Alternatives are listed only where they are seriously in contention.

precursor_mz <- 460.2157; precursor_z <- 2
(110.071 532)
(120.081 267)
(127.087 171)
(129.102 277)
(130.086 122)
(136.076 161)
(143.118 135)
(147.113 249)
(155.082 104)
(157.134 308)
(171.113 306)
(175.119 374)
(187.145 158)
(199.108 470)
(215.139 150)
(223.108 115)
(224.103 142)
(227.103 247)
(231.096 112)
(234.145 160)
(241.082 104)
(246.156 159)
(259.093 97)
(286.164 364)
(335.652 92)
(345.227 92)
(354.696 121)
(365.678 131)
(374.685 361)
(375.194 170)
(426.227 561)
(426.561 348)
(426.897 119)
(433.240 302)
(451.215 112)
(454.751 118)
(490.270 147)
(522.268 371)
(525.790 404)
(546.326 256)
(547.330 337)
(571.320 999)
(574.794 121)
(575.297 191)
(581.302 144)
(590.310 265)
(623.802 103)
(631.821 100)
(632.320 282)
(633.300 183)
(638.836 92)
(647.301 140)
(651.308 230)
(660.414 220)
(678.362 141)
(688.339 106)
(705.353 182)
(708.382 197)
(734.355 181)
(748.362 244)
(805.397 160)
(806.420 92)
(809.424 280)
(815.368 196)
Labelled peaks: 175.119 y1, 522.268 y4, 374.685 y6(2+), 120.081 imm F, 748.362 y6, 651.308 y5, 633.300 y5-H2O, 375.194 y3, 246.156 y2, 365.678 y6-H2O(2+), 451.215 precursor-H2O(2+)
Top candidate: NGPEFEAR
Estimated probability: 0.99
Close rivals: none
Mods: none; Formula: C39H58N12O14; Calculated mass: 918.4195 Da; Share of listed intensity explained: 18%; Bonds covered: 6 of 7; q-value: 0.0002; Measured neutral mass: 918.417 Da

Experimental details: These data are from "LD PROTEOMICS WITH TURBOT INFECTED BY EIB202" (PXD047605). Source species: Scophthalmus maximus. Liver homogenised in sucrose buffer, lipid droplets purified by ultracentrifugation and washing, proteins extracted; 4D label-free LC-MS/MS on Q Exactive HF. Conditions of this sample: material: liver lipid droplets; time: 48 hours post-injection; treatment: PBS injection (control). The protein sample was treated with trypsin for digestion. Run on Q Exactive HF, fragmented with HCD.